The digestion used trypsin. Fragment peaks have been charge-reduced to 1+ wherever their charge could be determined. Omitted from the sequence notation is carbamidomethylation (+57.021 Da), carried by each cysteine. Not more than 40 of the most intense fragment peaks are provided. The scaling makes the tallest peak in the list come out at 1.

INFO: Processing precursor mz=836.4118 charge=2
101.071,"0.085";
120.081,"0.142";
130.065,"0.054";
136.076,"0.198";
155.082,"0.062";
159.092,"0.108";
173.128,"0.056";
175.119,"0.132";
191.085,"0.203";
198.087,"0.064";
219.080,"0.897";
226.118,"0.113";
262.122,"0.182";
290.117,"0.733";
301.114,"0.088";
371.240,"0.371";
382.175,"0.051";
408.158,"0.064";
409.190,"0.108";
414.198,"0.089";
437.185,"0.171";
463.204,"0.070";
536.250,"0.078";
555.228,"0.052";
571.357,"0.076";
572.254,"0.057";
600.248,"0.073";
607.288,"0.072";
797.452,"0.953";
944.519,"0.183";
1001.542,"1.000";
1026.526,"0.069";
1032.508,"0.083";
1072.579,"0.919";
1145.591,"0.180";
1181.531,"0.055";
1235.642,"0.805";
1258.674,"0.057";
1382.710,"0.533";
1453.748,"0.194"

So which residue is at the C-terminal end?
Arginine, symbol R.

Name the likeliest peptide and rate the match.
1. M[+15.9949]AAFYAGFPETVPVR, confident, 99%

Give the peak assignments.
120.081: Imm-F | 136.076: Imm-Y | 155.082: b2-64 | 175.119: y1 | 191.085: a2 | 219.080: b2 | 226.118: b3-64 | 262.122: a3 | 290.117: b3 | 371.240: y3 | 382.175: int AFY | 409.190: a4 | 437.185: b4 | 536.250: b5-64 | 571.357: y5 | 572.254: a5 | 600.248: b5 | 607.288: b6-64 | 797.452: y7 | 944.519: y8 | 1001.542: y9 | 1072.579: y10 | 1235.642: y11 | 1382.710: y12 | 1453.748: y13

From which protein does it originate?
acetyl-CoA C-acyltransferase (LOC104232816, A0A1U7X0N9, Nicotiana sylvestris), residues 120 to 134; it is shared, with other genes numbering 1.

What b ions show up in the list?
b2, b3, b4 and b5.

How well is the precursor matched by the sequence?
The theoretical value, m/z 836.4136, yields a relative error of -2.2 ppm.

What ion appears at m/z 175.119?
For m/z 175.119, the assignment is y1: the last residue (R), charge 1+.